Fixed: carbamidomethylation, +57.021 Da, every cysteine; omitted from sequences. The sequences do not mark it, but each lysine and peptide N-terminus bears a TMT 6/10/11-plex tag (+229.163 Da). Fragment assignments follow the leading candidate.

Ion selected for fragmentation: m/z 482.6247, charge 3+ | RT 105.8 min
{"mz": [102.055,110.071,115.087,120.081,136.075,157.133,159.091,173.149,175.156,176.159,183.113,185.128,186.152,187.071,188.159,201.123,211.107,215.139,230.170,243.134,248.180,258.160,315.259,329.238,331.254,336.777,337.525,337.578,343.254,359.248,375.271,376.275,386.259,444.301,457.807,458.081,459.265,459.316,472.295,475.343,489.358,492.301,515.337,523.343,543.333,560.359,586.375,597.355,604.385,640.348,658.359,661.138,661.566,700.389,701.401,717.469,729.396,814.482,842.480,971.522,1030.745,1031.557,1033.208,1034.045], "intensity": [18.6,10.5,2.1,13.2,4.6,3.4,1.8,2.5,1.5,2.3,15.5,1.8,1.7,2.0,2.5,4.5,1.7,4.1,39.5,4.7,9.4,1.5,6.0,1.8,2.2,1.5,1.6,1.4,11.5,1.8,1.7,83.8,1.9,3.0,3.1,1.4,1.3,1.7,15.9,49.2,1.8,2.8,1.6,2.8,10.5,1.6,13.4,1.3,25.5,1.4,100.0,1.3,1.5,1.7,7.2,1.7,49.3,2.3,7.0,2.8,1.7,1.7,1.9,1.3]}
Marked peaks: 376.275 y1 +K; 475.343 y2 +V; 604.385 y3 +E; 717.469 y4 +L; 343.254 b1 +L; 472.295 b2 +E; 543.333 b3 +A; 658.359 b4 +D; 729.396 b5 +A; 842.480 b6 +L; 971.522 b7 +E; 359.248 y1-NH3; 586.375 y3-H2O; 640.348 b4-H2O; 315.259 a1; 444.301 a2; 515.337 a3; 701.401 a5; 814.482 a6; 157.133 int AL-CO; 185.128 int AL; 187.071 int AD; 215.139 int LE-CO; 243.134 int LE; 102.055 imm E; 230.170 tag ion
Suggested sequence: LEADALEVK
Confidence: 0.99
Alternative assignments: n/a
Molecular formula: C59[13C]8H114N12[15N]2O20; Source protein: Early endosome antigen 1 (Eea1, Q8BL66); Position in protein: 735-743; Neutral mass: 1444.852 Da; Residues the ladder does not order: none

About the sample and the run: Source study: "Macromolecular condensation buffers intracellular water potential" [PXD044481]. Source species: Mus musculus. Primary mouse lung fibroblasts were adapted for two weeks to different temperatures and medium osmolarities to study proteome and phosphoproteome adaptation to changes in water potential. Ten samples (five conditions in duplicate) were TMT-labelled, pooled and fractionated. Experimental condition: material: primary lung fibroblasts; tmt channels: control, hypoosmotic, hyperosmotic, low temperature, high temperature (duplicates) mixed in one run. Protease for the digest: trypsin. The mass spectrometer used was Q Exactive, with HCD as the fragmentation method.